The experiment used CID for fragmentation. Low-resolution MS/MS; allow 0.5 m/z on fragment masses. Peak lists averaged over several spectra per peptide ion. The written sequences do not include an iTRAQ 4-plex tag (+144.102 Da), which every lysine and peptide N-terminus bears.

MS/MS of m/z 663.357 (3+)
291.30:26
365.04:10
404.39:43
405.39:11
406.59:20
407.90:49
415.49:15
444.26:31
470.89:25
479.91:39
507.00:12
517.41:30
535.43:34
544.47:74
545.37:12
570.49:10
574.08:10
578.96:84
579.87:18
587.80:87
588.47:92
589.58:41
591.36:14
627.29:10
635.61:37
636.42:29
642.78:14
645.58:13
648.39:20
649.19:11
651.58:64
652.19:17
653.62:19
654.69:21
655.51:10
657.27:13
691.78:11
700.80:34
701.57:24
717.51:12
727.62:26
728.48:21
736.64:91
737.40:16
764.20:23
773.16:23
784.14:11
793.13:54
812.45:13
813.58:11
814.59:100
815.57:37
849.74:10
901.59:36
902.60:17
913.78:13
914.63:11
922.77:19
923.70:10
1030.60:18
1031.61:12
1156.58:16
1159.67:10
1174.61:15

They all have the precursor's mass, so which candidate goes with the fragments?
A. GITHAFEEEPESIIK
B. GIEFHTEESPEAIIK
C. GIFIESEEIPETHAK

Result: B, GIEFHTEESPEAIIK. Matches (b and y ions) = 10 for A, 26 for B and 6 for C.

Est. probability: 99%
Fragment annotation:
- y1, 291.30
- b5²⁺, 365.04
- y2, 404.39
- y2 M+1, 405.39
- y6²⁺, 407.90
- b6²⁺, 415.49
- b3, 444.26
- b7-H2O²⁺, 470.89
- b7²⁺, 479.91
- y8-H2O²⁺, 507.00
- y3, 517.41
- b8-H2O²⁺, 535.43
- b8²⁺, 544.47
- y4-H2O, 570.49
- b9-H2O²⁺, 578.96
- b9²⁺, 587.80
- y4, 588.47
- y4 M+1, 589.58
- b4, 591.36
- b11²⁺, 700.80
- y5, 717.51
- b12-H2O²⁺, 727.62
- b12²⁺, 736.64
- y12²⁺, 773.16
- b13-H2O²⁺, 784.14
- b13²⁺, 793.13
- y6, 814.59
- y6 M+1, 815.57
- b14²⁺, 849.74
- y7, 901.59
- y7 M+1, 902.60
- y8, 1030.60
- y8 M+1, 1031.61
- b9-H2O, 1156.58
- y9, 1159.67
- b9, 1174.61